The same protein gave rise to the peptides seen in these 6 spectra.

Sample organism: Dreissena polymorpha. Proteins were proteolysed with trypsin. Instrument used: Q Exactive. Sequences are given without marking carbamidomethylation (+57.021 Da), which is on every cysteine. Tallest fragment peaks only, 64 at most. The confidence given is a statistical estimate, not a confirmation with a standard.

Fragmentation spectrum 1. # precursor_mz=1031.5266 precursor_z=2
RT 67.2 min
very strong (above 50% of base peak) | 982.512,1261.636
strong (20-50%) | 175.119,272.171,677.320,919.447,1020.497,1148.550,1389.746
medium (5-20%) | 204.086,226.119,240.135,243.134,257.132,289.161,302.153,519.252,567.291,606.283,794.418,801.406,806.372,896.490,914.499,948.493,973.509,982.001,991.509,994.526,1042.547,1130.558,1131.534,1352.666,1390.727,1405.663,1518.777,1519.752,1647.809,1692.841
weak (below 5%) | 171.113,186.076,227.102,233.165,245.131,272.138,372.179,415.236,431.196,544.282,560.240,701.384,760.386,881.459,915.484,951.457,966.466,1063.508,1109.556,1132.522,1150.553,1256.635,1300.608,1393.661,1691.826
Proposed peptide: IGMLEEKLQTLEASTENR - 99%
Annotated peaks: 175.12 y1 | 289.16 y2 | 519.25 y4 | 606.28 y5 | 677.32 y6 | 806.37 y7 | 919.45 y8 | 1020.50 y9 | 1148.55 y10 | 1261.64 y11 | 1518.78 y13 | 1647.81 y14 | 171.11 b2 | 302.15 b3 | 415.24 b4 | 544.28 b5 | 914.50 b8 | 1042.55 b9 | 272.14 y2-NH3 | 1131.53 y10-NH3 | 966.47 y17-NH3^2+ | 896.49 b8-H2O | 243.13 internal LE | 245.13 internal ML | 431.20 internal GMLE

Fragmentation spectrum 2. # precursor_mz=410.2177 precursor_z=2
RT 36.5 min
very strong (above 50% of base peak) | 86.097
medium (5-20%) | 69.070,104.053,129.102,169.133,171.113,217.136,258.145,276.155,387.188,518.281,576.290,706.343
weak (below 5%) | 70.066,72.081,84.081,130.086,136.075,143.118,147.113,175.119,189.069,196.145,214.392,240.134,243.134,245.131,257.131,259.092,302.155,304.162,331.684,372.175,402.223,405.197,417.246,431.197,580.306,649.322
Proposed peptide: IGMLEEK - 99%
Annotated peaks: 147.11 y1 | 276.16 y2 | 405.20 y3 | 518.28 y4 | 649.32 y5 | 706.34 y6 | 171.11 b2 | 302.16 b3 | 129.10 y1-H2O | 130.09 y1-NH3 | 258.15 y2-H2O | 387.19 y3-H2O | 143.12 a2 | 189.07 internal GM | 217.14 internal ML-CO | 243.13 internal LE | 245.13 internal ML | 259.09 internal EE | 372.18 internal LEE | 431.20 internal GMLE | 84.08 immonium K-NH3 | 86.10 immonium L/I | 104.05 immonium M

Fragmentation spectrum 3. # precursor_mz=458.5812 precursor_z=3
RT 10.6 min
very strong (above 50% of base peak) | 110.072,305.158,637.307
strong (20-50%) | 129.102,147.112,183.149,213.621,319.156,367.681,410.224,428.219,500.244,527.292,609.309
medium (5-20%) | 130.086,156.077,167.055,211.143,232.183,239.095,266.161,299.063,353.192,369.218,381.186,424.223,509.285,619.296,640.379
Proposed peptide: VERDHPLVSGHK - 99%
Annotated peaks: 147.11 y1 | 527.29 y5 | 640.38 y6 | 369.22 y7^2+ | 500.24 b4 | 637.31 b5 | 319.16 b5^2+ | 367.68 b6^2+ | 424.22 b7^2+ | 129.10 y1-H2O | 130.09 y1-NH3 | 266.16 y2-H2O | 509.29 y5-H2O | 619.30 b5-H2O | 609.31 a5 | 183.15 internal PL-CO | 211.14 internal PL | 381.19 internal VSGH | 110.07 immonium H

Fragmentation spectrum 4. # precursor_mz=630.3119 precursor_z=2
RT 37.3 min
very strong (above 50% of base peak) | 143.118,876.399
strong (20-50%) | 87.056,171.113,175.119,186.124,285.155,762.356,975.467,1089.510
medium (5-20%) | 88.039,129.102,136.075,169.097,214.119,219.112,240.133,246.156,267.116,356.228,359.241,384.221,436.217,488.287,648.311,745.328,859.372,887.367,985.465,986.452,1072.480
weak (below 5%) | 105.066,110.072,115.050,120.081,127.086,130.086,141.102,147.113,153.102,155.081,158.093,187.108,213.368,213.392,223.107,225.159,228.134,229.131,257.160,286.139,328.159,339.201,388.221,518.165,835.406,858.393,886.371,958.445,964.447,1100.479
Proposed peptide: GLNVNNCEIAR - 99%
Annotated peaks: 175.12 y1 | 246.16 y2 | 359.24 y3 | 488.29 y4 | 648.31 y5 | 762.36 y6 | 876.40 y7 | 975.47 y8 | 1089.51 y9 | 171.11 b2 | 285.16 b3 | 384.22 b4 | 158.09 y1-NH3 | 229.13 y2-NH3 | 745.33 y6-NH3 | 858.39 y7-H2O | 859.37 y7-NH3 | 958.45 y8-NH3 | 1072.48 y9-NH3 | 153.10 b2-H2O | 143.12 a2 | 257.16 a3 | 356.23 a4 | 186.12 internal NV-CO | 214.12 internal NV | 228.13 internal LN | 328.16 internal NVN | 518.17 internal NNCE | 87.06 immonium N

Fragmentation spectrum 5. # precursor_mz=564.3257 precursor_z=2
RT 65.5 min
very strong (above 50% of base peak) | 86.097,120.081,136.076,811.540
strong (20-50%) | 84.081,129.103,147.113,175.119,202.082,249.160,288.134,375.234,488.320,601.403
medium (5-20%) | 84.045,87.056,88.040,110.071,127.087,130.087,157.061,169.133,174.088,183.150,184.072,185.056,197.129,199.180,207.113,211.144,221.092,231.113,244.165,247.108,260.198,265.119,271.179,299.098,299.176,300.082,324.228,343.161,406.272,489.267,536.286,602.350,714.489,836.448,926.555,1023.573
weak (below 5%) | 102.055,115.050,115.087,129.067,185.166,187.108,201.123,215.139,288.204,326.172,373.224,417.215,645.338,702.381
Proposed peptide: NSDPILISLR - 99%
Annotated peaks: 175.12 y1 | 288.20 y2 | 375.23 y3 | 488.32 y4 | 601.40 y5 | 714.49 y6 | 811.54 y7 | 406.27 y7^2+ | 926.56 y8 | 202.08 b2 | 271.18 y2-NH3 | 184.07 b2-H2O | 185.06 b2-NH3 | 299.10 b3-H2O | 300.08 b3-NH3 | 87.06 a1 | 174.09 a2 | 183.15 internal PI-CO | 201.12 internal IS | 211.14 internal PI | 324.23 internal PIL | 326.17 internal DPI | 86.10 immonium L/I | 88.04 immonium D

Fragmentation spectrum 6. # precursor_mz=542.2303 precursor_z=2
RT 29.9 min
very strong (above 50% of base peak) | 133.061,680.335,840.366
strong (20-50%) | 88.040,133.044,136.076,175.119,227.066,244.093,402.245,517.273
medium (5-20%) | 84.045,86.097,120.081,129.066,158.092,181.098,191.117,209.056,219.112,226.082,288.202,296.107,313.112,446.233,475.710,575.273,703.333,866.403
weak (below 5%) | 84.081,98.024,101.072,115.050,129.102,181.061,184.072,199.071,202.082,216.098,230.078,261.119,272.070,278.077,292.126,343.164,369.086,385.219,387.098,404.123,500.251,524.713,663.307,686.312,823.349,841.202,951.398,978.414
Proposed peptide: DQCYDNIR - 99%
Annotated peaks: 175.12 y1 | 288.20 y2 | 402.25 y3 | 517.27 y4 | 680.34 y5 | 840.37 y6 | 244.09 b2 | 404.12 b3 | 158.09 y1-NH3 | 385.22 y3-NH3 | 663.31 y5-NH3 | 951.40 y7-NH3 | 475.71 y7-H2O^2+ | 226.08 b2-H2O | 227.07 b2-NH3 | 387.10 b3-NH3 | 88.04 a1 | 216.10 a2 | 202.08 internal DN-CO | 230.08 internal DN | 343.16 internal DNI | 84.05 immonium Q-NH3 | 86.10 immonium L/I | 101.07 immonium Q | 133.04 immonium C(cam) | 136.08 immonium Y
Probably co-isolated: AFYQESPSR, charge 2, m/z 542.76; its peaks: 219.11 b2 | 446.23 y4 | 575.27 y5 | 703.33 y6 | 866.40 y7

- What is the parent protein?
  Coronin (DPMN_178952, A0A9D4EDQ1).

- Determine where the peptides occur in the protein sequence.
  DQCYDNIR (21-28), VERDHPLVSGHK (69-80), GLNVNNCEIAR (323-333), NSDPILISLR (383-392), IGMLEEK (526-532), IGMLEEKLQTLEASTENR (526-543).

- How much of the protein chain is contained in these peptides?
  The protein has 561 residues and they cover 59 of them (11%).